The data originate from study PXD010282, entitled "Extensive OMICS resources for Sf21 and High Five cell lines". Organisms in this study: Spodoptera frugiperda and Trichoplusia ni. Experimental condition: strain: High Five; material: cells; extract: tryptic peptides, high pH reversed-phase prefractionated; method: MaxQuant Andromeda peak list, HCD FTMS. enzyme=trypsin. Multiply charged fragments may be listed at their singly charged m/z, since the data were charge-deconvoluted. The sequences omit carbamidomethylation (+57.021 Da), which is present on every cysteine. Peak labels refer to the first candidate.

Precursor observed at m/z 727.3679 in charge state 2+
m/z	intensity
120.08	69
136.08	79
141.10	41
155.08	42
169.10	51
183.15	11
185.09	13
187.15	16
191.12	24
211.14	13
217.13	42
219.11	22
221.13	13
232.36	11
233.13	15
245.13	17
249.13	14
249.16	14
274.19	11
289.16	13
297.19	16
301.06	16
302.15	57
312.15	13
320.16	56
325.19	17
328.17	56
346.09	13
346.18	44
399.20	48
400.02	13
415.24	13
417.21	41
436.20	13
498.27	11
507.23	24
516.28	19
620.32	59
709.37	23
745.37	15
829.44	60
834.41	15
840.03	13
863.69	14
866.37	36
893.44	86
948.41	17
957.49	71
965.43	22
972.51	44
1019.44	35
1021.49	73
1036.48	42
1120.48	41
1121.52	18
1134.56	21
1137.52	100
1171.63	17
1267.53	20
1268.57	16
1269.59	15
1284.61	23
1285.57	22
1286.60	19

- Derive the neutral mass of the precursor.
  Applying (m/z − 1.00728) × 2 yields 1452.721 Da.

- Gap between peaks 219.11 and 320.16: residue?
  The separation is 101.05, consistent with threonine (T) at residue mass 101.05.

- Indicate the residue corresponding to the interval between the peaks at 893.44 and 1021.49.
  Between the peaks lies a gap of 128.05, matching glutamine (Q), for which the residue mass is 128.06.

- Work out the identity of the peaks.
  289.16 y2, 436.20 y3, 507.23 y4, 620.32 y5, 893.44 y7, 1021.49 y8, 219.11 b2, 320.16 b3, 834.41 b7, 829.44 y7-CH4SO, 957.49 y8-CH4SO, 1171.63 y10-CH4SO, 302.15 b3-H2O, 415.24 b4-H2O, 191.12 a2, 120.08 imm(F)

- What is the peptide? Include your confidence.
  AFTLQCLLAM(ox)NR
Chance of being right: 99%

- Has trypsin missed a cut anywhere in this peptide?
  No missed sites.

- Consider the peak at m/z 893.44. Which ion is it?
  It is y7 at m/z 893.44: the last 7 residues (CLLAMNR), charge 1+.

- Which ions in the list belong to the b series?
  b2, b3 and b7.

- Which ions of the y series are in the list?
  y2, y3, y4, y5, y7 and y8.